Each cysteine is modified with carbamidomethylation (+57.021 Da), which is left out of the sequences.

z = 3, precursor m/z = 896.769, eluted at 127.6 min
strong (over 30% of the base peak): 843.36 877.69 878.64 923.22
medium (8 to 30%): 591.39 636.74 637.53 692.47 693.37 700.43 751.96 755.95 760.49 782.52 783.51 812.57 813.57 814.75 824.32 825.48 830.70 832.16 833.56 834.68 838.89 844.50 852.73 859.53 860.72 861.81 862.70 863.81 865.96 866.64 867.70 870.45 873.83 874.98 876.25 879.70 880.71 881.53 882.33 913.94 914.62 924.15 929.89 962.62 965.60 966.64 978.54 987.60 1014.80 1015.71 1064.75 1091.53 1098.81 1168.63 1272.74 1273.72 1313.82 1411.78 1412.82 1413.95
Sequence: AEIVTEAEPEVDNLLVSDATPDGFR as its M+1 isotope (probable)
Mods: none | Formula: C116H183N29O44 | Calculated mass: 2686.2974 Da | Intensity explained: 36% | Source protein: Tenascin (TNC, P24821) | Protein positions: 1613-1637 | Neutral mass: 2687.285 Da (M+1 peak) | Stretches of unproven order: A1-A7, P9-V11, D12-L14, D18-A19, P21-R25
Peak labels:
mz,ion
591.39,y5
692.47,y6
878.64,y8
965.60,y9
1064.75,y10
760.49,y14(2+)
923.22,y17(2+)
987.60,y18(2+)
843.36,b8
1168.63,b11
755.95,b14(2+)
812.57,b15(2+)
825.48,b8-H2O
844.50,b8+i
879.70,y8+i

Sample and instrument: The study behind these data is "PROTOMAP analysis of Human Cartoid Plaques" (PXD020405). This one is from Homo sapiens. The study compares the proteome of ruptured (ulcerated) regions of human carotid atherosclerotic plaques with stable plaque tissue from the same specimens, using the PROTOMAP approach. Experimental condition: material: carotid atherosclerotic plaque tissue; clinical group: carotid atherosclerosis; method: SDS-PAGE in-gel tryptic digest, label-free LC-MS/MS; fraction: gel band 1. Digestion: trypsin. The fragments were produced by CID. Fragment masses are of low resolution, good to about 0.5 m/z.